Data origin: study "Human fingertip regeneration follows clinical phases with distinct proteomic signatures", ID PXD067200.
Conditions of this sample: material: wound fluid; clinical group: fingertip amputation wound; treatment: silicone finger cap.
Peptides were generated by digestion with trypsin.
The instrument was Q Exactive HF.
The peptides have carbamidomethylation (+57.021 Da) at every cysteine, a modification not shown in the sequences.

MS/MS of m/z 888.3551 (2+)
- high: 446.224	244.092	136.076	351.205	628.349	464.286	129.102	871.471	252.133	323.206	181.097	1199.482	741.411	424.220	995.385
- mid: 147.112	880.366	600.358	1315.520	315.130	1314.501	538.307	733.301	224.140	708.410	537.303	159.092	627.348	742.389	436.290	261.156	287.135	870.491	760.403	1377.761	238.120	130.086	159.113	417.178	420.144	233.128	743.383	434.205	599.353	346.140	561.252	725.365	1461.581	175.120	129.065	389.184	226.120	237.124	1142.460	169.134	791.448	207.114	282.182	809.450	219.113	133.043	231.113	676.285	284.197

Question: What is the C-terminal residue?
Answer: K, lysine.

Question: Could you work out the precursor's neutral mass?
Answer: The value is 1774.696 Da, the product of (m/z − 1.00728) and 2.

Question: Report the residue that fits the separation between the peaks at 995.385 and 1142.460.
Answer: The difference is 147.075, which corresponds to phenylalanine (F), residue mass 147.068.

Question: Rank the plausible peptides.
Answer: AGDAFDGFDFGDDPSDK (very strong, 99%)

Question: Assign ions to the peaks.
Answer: y1 (147.112); y4 (446.224); y5 (561.252); y6 (676.285); y7 (733.301); y8 (880.366); y9 (995.385); y10 (1142.460); y11 (1199.482); y12 (1314.501); y13 (1461.581); b2 (129.065); b3 (244.092); b4 (315.130); y1-H2O (129.102); y1-NH3 (130.086); a4 (287.135)

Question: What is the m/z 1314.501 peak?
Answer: m/z 1314.501 is due to y12, that is, the last 12 residues (DGFDFGDDPSDK), charge 1+.

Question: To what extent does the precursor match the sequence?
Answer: The m/z calculates to 888.3552, so the error is -0.1 ppm.

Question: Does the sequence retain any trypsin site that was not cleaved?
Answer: Zero.

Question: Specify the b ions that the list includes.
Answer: b2, b3 and b4.